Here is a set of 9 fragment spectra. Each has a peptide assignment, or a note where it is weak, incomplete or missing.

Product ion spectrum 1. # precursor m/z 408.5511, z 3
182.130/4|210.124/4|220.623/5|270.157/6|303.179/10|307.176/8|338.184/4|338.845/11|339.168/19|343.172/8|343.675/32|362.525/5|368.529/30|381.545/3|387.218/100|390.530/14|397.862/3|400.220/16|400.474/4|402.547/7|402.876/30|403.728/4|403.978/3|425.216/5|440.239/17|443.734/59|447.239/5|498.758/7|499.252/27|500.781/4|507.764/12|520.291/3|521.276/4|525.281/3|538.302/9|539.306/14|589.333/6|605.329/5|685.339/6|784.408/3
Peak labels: no assignments
Candidates, best first: no reliable match

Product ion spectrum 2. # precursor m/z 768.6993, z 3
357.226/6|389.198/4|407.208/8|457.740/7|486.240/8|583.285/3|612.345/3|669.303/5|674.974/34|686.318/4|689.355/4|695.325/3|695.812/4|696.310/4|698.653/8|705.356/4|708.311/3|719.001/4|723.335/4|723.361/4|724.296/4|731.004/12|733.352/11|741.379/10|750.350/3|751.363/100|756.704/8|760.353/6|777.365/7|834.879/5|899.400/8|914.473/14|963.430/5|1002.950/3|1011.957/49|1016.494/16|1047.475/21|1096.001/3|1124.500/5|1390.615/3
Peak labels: y6 = 689.355; y8 +PQ = 914.473; y8^2 = 457.740; y15^2 = 777.365; y16^2 +D = 834.879; y17^2 +E = 899.400; y18^2 +Q = 963.430; y19^2 +P = 1011.957; y19^3 = 674.974; y20^2 +A = 1047.475; y20^3 = 698.653; y21^2 +P = 1096.001; y21^3 = 731.004; b7 = 751.363; b14 = 1390.615; y19-18^2 = 1002.950; b7-18 = 733.352
Candidates, best first:
1. LPAPQEDTASEAGTPQGEVQTR, carrying a sodium ion in place of a proton (+21.982 Da) at an undetermined site (confidence 40%)

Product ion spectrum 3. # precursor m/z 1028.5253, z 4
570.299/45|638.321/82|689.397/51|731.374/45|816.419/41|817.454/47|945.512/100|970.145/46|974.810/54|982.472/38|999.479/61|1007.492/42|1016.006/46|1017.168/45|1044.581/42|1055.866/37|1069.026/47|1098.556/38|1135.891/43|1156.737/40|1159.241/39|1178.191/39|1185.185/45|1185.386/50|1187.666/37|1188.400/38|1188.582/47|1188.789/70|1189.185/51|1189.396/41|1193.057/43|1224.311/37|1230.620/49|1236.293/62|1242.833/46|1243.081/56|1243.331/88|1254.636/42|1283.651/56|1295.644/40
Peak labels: no assignments
Candidates, best first: none found

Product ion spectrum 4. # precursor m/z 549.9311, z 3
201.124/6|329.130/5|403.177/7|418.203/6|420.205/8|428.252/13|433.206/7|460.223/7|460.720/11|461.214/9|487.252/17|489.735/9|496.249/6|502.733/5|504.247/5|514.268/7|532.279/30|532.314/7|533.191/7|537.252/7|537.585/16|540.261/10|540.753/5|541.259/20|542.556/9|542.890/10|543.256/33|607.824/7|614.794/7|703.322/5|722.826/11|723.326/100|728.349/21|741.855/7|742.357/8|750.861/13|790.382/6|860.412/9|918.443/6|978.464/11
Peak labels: no assignments
Candidates, best first: no peptide assigned

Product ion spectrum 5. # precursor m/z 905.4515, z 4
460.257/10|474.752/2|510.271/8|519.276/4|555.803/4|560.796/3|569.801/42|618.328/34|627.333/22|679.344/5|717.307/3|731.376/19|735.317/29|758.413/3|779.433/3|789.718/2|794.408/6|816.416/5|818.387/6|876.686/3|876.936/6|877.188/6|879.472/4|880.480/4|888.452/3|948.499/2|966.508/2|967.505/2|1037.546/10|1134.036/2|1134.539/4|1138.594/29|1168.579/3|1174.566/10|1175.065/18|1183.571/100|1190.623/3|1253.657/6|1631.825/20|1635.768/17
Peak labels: y9 = 794.408; y14 = 1253.657; b7 = 735.317; b15 = 1635.768; y8-18 = 679.344; y13-18 = 1138.594; b7-18 = 717.307; int(PPPPA) = 460.257
Candidates, best first:
1. TAPNGMYPPPPQQQQPPPPADGVPPPPAPGPPASATP (confidence 60%)

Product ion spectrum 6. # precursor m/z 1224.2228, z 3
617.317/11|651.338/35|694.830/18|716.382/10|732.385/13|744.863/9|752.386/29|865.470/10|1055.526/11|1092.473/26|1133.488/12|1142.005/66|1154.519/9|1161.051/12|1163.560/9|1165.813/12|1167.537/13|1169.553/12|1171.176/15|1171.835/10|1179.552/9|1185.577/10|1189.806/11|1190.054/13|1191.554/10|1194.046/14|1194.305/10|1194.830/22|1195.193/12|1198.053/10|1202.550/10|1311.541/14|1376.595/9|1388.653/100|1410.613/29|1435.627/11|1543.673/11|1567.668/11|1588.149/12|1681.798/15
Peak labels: no assignments
Candidates, best first: not identified

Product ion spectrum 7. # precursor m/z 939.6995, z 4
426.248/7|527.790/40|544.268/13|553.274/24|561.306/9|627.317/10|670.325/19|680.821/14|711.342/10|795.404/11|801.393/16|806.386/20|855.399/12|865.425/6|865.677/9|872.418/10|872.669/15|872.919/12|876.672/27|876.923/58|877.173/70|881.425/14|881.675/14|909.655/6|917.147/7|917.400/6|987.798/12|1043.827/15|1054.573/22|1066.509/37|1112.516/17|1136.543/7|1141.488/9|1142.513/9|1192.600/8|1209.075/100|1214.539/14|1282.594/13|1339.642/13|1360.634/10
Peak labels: y18^2 = 1066.509; y18^3 = 711.342; y21^2 +PST = 1209.075; y21^3 = 806.386; y22^2 +M[Oxidation] = 1282.594; y22^3 = 855.399; y26^3 = 987.798; y28^3 +PA = 1043.827; b6 = 627.317; b8 +PA = 795.404; b12 = 1192.600; b13 +M[Oxidation] = 1339.642; int(PPPTPA) = 561.306
Candidates, best first:
1. YAPPPTPAPATQM[Oxidation]PSTPGFVGYNPYSHLAYNNYR (confidence 60%)

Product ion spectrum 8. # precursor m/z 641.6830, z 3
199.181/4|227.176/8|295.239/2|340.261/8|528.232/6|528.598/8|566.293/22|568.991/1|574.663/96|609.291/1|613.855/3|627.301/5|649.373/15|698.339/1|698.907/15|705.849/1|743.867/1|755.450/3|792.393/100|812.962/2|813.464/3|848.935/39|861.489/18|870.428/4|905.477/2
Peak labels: no assignments
Candidates, best first: unknown

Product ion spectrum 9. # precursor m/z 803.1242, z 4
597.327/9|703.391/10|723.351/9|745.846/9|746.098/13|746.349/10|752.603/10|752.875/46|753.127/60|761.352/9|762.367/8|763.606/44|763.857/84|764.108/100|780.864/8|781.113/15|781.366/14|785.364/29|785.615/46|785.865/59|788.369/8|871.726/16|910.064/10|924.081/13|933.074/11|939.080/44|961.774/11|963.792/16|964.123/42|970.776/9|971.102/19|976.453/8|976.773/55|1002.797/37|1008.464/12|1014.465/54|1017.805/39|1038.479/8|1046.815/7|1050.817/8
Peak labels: no assignments
Candidates, best first: no peptide assigned

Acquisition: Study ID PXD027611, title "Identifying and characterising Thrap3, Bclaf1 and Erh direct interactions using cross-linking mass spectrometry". The sample under study is from Mus musculus. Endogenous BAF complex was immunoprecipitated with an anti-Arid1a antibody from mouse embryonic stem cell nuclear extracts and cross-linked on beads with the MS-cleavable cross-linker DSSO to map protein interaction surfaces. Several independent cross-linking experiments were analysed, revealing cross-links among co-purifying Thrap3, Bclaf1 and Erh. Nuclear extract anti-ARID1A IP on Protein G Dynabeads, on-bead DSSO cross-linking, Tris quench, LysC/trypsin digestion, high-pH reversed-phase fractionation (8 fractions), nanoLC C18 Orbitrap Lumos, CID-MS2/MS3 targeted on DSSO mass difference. The sample: strain: mouse embryonic stem cells; material: nuclear extract; treatment: DSSO cross-linking; extract: anti-ARID1A immunoprecipitation, high-pH reversed-phase fractionated. Digestion protease: trypsin. The measurements used Orbitrap Fusion Lumos as the mass spectrometer and CID for fragmentation.